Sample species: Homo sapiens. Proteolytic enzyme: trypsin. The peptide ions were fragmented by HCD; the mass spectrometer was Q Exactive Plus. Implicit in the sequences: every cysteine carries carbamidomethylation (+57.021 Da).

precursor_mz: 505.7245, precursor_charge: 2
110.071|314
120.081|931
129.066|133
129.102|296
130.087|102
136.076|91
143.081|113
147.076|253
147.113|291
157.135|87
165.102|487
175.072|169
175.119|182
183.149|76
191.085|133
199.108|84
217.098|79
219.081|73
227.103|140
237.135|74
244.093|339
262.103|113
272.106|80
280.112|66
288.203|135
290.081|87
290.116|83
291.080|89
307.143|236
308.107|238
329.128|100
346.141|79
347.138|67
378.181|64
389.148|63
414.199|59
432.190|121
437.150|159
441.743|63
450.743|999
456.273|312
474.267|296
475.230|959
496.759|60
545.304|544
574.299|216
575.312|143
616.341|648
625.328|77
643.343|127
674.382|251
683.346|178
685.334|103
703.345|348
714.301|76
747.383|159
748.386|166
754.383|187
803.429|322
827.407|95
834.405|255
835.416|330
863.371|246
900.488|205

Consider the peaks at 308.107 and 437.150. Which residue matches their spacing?
Subtraction gives 129.043, which matches the residue mass of glutamate (E) (129.043).

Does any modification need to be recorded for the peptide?
No, none to report.

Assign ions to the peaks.
475.230 → y4
120.081 → imm. F
703.345 → y6
129.102 → y1-H2O
147.113 → y1
863.371 → y7
308.107 → b2
307.143 → y2
574.299 → y5
437.150 → b3
432.190 → y7++
685.334 → y6-H2O
130.087 → y1-NH3
329.128 → int. PAC
290.116 → y2-NH3
280.112 → a2
378.181 → y3
389.148 → int. CEV

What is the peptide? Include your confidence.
{"FCEVPACK": "99%"}

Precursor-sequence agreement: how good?
That is an error of -1.7 ppm, since the calculated m/z is 505.7253.

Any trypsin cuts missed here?
There are none.